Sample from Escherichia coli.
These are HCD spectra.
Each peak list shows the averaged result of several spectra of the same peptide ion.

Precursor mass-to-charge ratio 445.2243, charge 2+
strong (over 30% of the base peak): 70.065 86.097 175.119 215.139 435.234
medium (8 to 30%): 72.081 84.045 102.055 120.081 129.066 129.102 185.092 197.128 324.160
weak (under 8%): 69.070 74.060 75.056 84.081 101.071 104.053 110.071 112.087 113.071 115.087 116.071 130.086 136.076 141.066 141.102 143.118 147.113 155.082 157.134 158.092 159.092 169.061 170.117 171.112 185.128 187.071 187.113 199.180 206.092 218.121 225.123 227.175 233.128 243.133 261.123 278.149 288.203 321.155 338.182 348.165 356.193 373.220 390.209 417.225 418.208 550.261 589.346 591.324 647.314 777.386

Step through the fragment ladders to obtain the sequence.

The precursor ion (m/z 445.2243, charge 2+) has a neutral mass of 888.434 Da.

The y series goes from the C-terminus, and its starting value is water plus a proton (19.018):
y1 175.119: +156.101 = R
y2 338.182: +163.063 = Y
y3 435.234: +97.052 = P
y4 550.261: +115.027 = D
y5 647.314: +97.053 = P
Beyond the last y ion, up to the whole peptide (MH+): 242.13 = possibly E + L/I, or K + N

Putting the steps together: <242.13>PDPYR. This is not a full sequence.

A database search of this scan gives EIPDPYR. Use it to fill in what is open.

242.13: EI, 242.127 by calculation
Peptide mass: 888.434 Da (calculated).

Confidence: very strong
Explained peaks:
70.065  imm(P)
84.045  imm(E-H2O)
86.097  imm(L/I)
102.055  a1
112.087  imm(R-NH3)
136.076  imm(Y)
158.092  y1-NH3
175.119  y1
215.139  a2
225.123  b2-H2O
233.128  internal PY-CO
243.133  b2
261.123  internal PY
321.155  y2-NH3
324.160  y5++
338.182  y2
417.225  y3-H2O
418.208  y3-NH3
435.234  y3
550.261  y4
647.314  y5